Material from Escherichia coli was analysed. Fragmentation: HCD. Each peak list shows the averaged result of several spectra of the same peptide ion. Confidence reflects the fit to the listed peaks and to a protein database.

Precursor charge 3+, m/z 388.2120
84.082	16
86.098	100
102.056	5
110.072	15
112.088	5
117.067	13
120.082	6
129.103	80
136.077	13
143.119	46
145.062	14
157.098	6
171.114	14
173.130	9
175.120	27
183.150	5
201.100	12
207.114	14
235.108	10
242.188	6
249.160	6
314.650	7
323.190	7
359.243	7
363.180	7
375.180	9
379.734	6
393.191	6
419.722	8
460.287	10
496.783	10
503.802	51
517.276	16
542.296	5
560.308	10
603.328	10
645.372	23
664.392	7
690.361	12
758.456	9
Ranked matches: {"SGSIKSPIWR(+31.99)": "99%"}
Formula: C51H83N15O16
Calculated mass: 1161.6142 Da
Share of listed intensity explained: 30%
Bonds covered: 4 of 9
Protein match: Large ribosomal subunit protein uL4 (rplD, P60723)
Location: 70-79
Species: Escherichia coli
Annotated peaks:
84.08 → immonium K-NH3
86.10 → immonium L/I
117.07 → a2
145.06 → b2
375.18 → y2-H2O
393.19 → y2
542.30 → b6-H2O
560.31 → b6
603.33 → y4
690.36 → y5